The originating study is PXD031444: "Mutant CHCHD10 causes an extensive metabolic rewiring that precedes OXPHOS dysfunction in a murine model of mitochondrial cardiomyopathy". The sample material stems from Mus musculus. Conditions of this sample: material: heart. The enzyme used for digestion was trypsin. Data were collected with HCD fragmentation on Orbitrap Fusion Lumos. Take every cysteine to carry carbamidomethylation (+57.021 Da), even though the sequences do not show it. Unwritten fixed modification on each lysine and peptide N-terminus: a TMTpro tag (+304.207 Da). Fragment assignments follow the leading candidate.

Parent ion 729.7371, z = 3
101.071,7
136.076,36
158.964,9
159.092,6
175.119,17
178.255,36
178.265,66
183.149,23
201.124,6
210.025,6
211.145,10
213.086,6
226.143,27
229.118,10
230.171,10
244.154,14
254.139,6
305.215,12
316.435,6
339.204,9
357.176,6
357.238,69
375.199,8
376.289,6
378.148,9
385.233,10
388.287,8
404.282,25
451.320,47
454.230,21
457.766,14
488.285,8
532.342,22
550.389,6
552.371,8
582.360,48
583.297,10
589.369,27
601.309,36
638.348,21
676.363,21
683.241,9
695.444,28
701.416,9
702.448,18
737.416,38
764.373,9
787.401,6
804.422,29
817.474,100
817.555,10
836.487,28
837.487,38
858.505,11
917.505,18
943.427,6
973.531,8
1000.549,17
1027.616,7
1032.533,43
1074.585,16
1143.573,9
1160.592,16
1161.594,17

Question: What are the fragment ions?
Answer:
- imm. Q, 101.071
- y1+, 175.119
- intact tag, 305.215
- int PLQ, 339.204
- int LQD, 357.176
- y3+, 375.199
- a1+, 376.289
- b1+, 404.282
- int DPLQ, 454.230
- y4+, 488.285
- b2+, 532.342
- b3+, 589.369
- y6+, 676.363
- b4+, 702.448
- y7-NH3+, 787.401
- y7+, 804.422
- b5+, 817.474
- y8+, 917.505
- b7+, 1027.616
- y9+, 1032.533
- y10-NH3+, 1143.573
- y10+, 1160.592
- y10+ 13C, 1161.594

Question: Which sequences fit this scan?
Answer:
1) VQGLDPLQDLQSTLAER	0.99

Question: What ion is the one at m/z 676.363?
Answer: The m/z 676.363 peak is y6+, meaning the last 6 residues (STLAER), charge 1+.

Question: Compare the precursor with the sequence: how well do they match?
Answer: The calculated m/z equals 729.7362; accordingly, the error equals +1.2 ppm.